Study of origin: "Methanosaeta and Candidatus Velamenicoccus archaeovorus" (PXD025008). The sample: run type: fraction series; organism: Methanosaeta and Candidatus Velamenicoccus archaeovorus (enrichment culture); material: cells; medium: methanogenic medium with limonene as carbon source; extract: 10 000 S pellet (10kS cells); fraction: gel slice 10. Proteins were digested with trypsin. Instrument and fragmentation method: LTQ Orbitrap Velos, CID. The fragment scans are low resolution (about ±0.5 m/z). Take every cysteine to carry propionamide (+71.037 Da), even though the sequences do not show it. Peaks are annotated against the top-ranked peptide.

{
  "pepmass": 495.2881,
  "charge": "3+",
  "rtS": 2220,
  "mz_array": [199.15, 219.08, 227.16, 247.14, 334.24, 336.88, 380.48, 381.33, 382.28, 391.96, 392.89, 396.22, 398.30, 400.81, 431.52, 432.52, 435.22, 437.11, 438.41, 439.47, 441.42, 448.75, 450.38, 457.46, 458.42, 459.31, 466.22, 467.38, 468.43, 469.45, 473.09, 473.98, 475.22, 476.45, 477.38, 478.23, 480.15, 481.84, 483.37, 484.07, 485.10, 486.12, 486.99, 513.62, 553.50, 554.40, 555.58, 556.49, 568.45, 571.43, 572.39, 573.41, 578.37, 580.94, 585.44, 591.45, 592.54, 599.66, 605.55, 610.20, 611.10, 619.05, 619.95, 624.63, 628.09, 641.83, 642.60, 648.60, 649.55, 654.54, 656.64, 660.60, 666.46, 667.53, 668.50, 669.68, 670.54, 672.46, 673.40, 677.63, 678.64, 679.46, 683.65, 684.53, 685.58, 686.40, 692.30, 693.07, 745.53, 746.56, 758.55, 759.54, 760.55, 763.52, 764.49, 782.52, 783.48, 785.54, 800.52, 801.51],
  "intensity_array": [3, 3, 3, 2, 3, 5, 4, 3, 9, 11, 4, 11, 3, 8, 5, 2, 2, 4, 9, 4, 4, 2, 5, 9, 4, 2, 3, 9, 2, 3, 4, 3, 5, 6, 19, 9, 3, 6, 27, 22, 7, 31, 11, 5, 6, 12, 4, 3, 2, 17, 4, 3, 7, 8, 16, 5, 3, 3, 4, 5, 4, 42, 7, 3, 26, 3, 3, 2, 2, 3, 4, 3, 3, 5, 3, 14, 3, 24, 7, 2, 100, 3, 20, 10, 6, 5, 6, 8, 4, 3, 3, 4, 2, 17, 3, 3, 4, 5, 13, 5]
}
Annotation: 438.41: y3 +YKK; 585.44: y4 +F; 672.46: y5 +S; 800.52: y6 +Q; 457.46: y7^2 +I; 628.09: y10^2 +VEI; 678.64: y11^2 +T; 571.43: b5; 391.96: y6-18^2; 619.05: y10-18^2; 554.40: b5-17; 669.68: b11^2 or y11-18^2; 555.58: b5-17 isotope; 572.39: b5 isotope; 673.40: y5 isotope; 801.51: y6 isotope
Candidates, best first:
- KTVEIIQSFYKK (prob. 99%)
Mass error: -1.4 ppm; Cleavages seen: 7 of 11; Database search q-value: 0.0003; Precursor neutral mass: 1482.842 Da; Order not shown by the fragments: V3-I5, Y10-K12